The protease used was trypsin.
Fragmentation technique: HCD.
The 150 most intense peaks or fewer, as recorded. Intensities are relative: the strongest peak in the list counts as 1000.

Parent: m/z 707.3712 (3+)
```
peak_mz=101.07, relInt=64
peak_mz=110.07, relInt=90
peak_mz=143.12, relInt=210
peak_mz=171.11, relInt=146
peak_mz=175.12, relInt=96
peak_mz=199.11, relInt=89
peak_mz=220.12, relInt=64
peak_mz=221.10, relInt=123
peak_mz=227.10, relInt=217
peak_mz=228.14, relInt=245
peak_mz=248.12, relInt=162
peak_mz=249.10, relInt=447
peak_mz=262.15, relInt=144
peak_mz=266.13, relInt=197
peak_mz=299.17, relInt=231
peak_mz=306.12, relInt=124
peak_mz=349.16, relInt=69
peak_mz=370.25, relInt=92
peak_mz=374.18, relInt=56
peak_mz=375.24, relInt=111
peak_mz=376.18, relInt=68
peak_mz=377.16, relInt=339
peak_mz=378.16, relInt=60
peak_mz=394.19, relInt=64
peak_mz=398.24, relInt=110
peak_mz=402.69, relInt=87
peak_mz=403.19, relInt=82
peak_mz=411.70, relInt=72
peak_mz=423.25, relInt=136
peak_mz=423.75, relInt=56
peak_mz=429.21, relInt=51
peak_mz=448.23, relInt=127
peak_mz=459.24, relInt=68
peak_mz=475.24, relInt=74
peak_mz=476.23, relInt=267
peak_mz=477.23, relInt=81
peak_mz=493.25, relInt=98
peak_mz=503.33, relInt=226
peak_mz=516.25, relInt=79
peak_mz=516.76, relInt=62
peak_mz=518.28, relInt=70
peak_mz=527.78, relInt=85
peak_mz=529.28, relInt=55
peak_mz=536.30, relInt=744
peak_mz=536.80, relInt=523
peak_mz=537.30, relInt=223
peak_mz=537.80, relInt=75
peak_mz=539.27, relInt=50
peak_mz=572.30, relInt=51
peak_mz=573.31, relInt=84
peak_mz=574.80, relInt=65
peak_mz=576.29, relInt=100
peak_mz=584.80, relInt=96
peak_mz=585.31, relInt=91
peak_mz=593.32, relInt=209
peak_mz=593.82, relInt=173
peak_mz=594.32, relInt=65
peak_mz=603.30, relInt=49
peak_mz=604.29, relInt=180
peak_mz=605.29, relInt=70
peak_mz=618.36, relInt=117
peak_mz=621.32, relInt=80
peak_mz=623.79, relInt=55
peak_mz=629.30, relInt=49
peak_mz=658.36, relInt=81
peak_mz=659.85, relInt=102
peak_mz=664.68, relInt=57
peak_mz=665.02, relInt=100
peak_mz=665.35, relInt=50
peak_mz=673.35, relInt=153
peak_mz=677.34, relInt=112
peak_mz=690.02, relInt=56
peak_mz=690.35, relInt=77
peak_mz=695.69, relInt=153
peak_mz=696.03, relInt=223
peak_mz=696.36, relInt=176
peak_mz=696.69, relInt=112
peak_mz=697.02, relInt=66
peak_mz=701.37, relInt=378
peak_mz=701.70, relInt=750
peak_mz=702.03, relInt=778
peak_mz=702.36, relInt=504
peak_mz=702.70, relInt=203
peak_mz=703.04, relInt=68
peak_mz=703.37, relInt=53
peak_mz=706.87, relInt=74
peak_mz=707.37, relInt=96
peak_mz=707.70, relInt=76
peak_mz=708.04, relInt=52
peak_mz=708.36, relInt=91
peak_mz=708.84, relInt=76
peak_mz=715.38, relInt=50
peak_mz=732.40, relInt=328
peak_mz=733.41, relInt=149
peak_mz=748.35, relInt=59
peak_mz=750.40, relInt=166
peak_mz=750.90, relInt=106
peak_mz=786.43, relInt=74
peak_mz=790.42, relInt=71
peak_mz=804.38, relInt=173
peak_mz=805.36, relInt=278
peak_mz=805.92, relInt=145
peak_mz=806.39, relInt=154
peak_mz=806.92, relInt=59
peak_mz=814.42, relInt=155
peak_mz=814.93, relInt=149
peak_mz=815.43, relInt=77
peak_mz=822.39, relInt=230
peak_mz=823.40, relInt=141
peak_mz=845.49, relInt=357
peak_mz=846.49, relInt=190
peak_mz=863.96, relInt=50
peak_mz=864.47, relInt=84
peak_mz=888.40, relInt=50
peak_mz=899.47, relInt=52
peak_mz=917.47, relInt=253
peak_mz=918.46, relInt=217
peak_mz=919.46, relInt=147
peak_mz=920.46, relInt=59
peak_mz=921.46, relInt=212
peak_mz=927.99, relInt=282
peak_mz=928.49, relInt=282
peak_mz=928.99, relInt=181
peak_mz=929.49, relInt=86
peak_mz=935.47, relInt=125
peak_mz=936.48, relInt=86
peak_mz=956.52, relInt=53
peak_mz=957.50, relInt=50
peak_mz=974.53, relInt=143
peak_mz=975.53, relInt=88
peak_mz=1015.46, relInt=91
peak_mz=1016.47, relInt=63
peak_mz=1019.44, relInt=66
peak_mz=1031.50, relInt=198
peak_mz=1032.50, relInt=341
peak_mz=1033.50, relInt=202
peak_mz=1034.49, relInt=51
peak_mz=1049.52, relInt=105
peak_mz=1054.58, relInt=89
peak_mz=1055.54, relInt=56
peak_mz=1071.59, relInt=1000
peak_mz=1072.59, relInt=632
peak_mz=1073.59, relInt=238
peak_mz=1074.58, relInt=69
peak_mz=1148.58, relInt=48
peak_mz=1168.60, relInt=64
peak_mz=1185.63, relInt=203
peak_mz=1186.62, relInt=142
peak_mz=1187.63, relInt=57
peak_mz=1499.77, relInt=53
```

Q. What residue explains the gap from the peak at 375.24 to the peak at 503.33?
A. Delta = 128.09; match: lysine (K) (residue mass 128.09).

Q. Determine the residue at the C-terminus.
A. Residue: arginine (R).

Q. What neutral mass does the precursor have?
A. From (m/z − 1.00728) × 3 we get 2119.092 Da.

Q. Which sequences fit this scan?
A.
1) QHGAVQSGGLNPELNDKLSR (prob. 99%)

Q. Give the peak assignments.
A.
ion	m/z
y9	1071.59
precursor-NH3³⁺ M+1	702.03
precursor-NH3³⁺	701.70
y9²⁺	536.30
y9 M+1	1072.59
y9²⁺ M+1	536.80
precursor-NH3³⁺ M+2	702.36
b2-NH3	249.10
precursor-H2O³⁺	701.37
y7	845.49
b11-NH3	1032.50
b4-NH3	377.16
y6	732.40
y18²⁺	927.99
y18²⁺ M+1	928.49
b9-NH3	805.36
b5-NH3	476.23
b10-H2O	917.47
internal VQ	228.14
y9 M+2	1073.59
internal AVQ	299.17
b9	822.39
y4	503.33
y9²⁺ M+2	537.30
internal PE	227.10
b18-NH3²⁺	921.46
internal AV-CO	143.12
y10²⁺	593.32
precursor-NH3³⁺ M+3	702.70
y10	1185.63
b11-NH3 M+1	1033.50
b11-H2O	1031.50
b2	266.13
y7 M+1	846.49
y18²⁺ M+2	928.99
b6-NH3	604.29
b9-H2O	804.38
y10²⁺ M+1	593.82
y14²⁺	750.40
b2-H2O	248.12
y15²⁺	814.42
y6 M+1	733.41
y15²⁺ M+1	814.93
internal AV	171.11
y15-NH3²⁺	805.92
y2	262.15
y8	974.53
y10 M+1	1186.62
b9 M+1	823.40
y7²⁺	423.25
b10	935.47
b3-NH3	306.12
y5	618.36
y3	375.24
y14²⁺ M+1	750.90
b11	1049.52
b5	493.25
y10-NH3²⁺	584.80
precursor³⁺	707.37
y1	175.12
y10-NH3²⁺ M+1	585.31
immonium H	110.07
internal PE-CO	199.11
y8 M+1	975.53
b9-H2O²⁺	402.69
b10 M+1	936.48
y18²⁺ M+3	929.49
y9-NH3²⁺	527.78
y16²⁺ M+1	864.47
b5-NH3 M+1	477.23
b11-H2O²⁺	516.25
y15²⁺ M+2	815.43
y9²⁺ M+3	537.80
b5-H2O	475.24
b9²⁺	411.70
b6-NH3 M+1	605.29
b4-H2O	376.18
b10-H2O²⁺	459.24
y10²⁺ M+2	594.32
b4	394.19
a1	101.07
y10-NH3	1168.60
b11-H2O²⁺ M+1	516.76
b4-NH3 M+1	378.16
y10 M+2	1187.63
y7²⁺ M+1	423.75
b8-H2O²⁺	374.18
y8-H2O	956.52
y6-NH3	715.38
y8-NH3	957.50
y16²⁺	863.96
b13-H2O²⁺	629.30
b6-H2O	603.30

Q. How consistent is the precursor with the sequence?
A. Calc. m/z 707.3663, error +6.9 ppm.

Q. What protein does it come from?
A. Zinc finger transcription factor Trps1 (TRPS1, Q9UHF7), residues 458 to 477.

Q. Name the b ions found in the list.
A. b2, b4, b5, b9, b10 and b11.